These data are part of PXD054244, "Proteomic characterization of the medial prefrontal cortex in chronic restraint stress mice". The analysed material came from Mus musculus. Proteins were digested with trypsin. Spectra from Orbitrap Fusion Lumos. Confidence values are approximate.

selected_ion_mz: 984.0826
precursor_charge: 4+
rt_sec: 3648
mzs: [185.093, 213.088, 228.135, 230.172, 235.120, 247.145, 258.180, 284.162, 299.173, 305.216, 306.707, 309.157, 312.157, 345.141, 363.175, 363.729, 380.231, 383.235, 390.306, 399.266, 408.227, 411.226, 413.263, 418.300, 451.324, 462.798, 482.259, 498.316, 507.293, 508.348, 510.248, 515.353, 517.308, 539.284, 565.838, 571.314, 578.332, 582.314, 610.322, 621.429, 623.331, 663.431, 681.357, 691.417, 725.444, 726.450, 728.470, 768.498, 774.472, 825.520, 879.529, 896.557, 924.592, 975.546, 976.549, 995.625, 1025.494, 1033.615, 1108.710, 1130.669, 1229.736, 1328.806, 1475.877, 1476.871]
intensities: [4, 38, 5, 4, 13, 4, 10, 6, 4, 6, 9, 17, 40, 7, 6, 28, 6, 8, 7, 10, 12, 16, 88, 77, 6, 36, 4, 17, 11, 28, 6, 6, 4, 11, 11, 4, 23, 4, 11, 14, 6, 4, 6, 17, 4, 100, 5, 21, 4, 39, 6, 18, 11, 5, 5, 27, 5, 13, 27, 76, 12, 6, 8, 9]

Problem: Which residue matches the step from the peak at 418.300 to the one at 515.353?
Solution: The gap amounts to 97.053; the matching residue is proline (P) at residue mass 97.053.

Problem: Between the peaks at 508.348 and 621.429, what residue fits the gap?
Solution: The peaks are 113.081 apart, matching leucine or isoleucine (L/I) with residue mass 113.084.

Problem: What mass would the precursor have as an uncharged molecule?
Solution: 3932.301 Da, i.e. (m/z − 1.00728) × 4.

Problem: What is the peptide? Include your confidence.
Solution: [+304.2071]-LPPNVVAIPDVVQAATGADILVFVVPHQFIGK[+304.2071], very high

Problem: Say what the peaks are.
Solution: 185.093 -> internal PD-CO; 213.088 -> internal PD; 228.135 -> internal VQ; 235.120 -> internal PH; 247.145 -> internal VF; 299.173 -> internal VQA; 305.216 -> intact tag; 309.157 -> internal PPN; 312.157 -> internal PDV; 345.141 -> internal TGAD; 390.306 -> a1; 408.227 -> internal PPNV; 411.226 -> internal PDVV; 418.300 -> b1; 451.324 -> y1; 507.293 -> internal PPNVV; 508.348 -> y2; 510.248 -> internal PHQF; 515.353 -> b2; 517.308 -> y6^2+; 539.284 -> internal PDVVQ; 565.838 -> y7^2+; 578.332 -> internal PPNVVA; 610.322 -> internal PDVVQA; 621.429 -> y3; 623.331 -> internal PHQFI; 726.450 -> b4; 768.498 -> y4; 825.520 -> b5; 879.529 -> y5-NH3; 896.557 -> y5; 924.592 -> b6; 995.625 -> b7; 1033.615 -> y6; 1108.710 -> b8; 1130.669 -> y7; 1229.736 -> y8; 1328.806 -> y9; 1475.877 -> y10; 1476.871 -> y10 iso1

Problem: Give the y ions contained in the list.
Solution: y1, y2, y3, y4, y5, y6, y7, y8, y9 and y10.

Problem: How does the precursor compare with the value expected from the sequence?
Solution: Theoretical m/z = 984.0770, thus error = +5.7 ppm.

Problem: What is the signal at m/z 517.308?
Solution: You are looking at y6^2+ at m/z 517.308, which corresponds to the last 6 residues (HQFIGK), charge 2+.